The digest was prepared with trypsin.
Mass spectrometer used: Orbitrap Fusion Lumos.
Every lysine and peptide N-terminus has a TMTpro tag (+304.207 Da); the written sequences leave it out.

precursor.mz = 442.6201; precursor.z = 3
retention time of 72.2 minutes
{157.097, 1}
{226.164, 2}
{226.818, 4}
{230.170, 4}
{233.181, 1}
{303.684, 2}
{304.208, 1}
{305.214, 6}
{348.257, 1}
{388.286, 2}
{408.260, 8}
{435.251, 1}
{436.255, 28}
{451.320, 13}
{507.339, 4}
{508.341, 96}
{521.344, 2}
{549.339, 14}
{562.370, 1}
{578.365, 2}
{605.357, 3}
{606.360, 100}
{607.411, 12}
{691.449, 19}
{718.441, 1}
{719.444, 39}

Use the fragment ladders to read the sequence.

Precursor record: m/z 442.6201 | charge 3+ | neutral mass 1324.838 Da.

In the y series, reading runs from the C-terminus and begins at water plus a proton (19.018):
y1 451.320: +432.302 = K(+304.21)
y2 508.341: +57.021 = G
y3 607.411: +99.070 = V
Gap from the last y ion to MH+: 718.43 = unidentified residues

b ladder as read from the N-terminus, with a proton (1.007) as the base:
b1 436.255: +435.248 = M with the terminal +304.21
b2 549.339: +113.084 = L/I
b3 606.360: +57.021 = G
b4 719.444: +113.084 = L/I
MH+ minus water minus the last b ion: 588.39 = a gap that may be K(+304.21) + R (this step gives no order)

Match: MIGLVGK, calculated mass 1324.840 Da. The steps do not tell L from I, so the letters chosen there are not shown by the ladders.

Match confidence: 0.99
Peaks accounted for:
606.36 → b3
508.34 → y2
719.44 → b4
436.26 → b1
691.45 → a4
549.34 → b2
451.32 → y1
607.41 → y3
408.26 → a1
305.21 → cleaved tag
521.34 → a2
578.37 → a3
226.16 → y1 2+
157.10 → int(VG)
304.21 → y3 2+